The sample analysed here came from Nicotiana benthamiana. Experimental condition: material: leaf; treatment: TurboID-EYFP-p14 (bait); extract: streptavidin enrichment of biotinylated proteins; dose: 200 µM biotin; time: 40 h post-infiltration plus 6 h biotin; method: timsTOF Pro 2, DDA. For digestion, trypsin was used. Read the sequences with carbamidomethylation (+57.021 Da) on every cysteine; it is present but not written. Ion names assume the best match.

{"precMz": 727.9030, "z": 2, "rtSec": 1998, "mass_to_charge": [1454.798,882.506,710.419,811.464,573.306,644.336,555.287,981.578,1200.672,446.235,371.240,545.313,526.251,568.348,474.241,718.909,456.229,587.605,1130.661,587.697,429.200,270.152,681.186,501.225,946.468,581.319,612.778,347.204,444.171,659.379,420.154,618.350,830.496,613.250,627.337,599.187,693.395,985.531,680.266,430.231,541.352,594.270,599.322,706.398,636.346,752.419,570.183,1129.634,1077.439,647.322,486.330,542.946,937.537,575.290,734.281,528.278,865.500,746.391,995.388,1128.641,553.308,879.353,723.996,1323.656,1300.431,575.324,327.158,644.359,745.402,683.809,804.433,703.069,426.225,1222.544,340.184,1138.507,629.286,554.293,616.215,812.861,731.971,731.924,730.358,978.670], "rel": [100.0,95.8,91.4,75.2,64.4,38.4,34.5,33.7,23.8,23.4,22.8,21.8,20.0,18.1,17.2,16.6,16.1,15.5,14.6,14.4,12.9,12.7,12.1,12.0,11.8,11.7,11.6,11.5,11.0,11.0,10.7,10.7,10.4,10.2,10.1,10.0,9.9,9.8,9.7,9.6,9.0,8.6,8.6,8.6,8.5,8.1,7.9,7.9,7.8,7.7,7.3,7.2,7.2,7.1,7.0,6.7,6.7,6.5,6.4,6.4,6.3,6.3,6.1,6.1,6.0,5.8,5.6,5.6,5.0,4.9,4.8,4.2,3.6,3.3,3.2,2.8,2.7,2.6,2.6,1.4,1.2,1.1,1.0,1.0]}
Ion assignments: y3 = 371.240, y6 = 710.419, y7 = 811.464, y8 = 882.506, y9 = 981.578, y10 = 1128.641, b5 = 474.241, b6 = 573.306, b7 = 644.336, b8 = 745.402, y6-NH3 = 693.395, b5-H2O = 456.229, b6-H2O = 555.287, prec-H2O^2+ = 718.909, prec = 1454.798, int PEL = 340.184
Putative peptide: GPTAFVATPELVPR
Estimated confidence: probable
Modified residues: none
Theoretical neutral mass: 1453.7929 Da
Share of listed intensity explained: 52%
Neutral mass: 1453.791 Da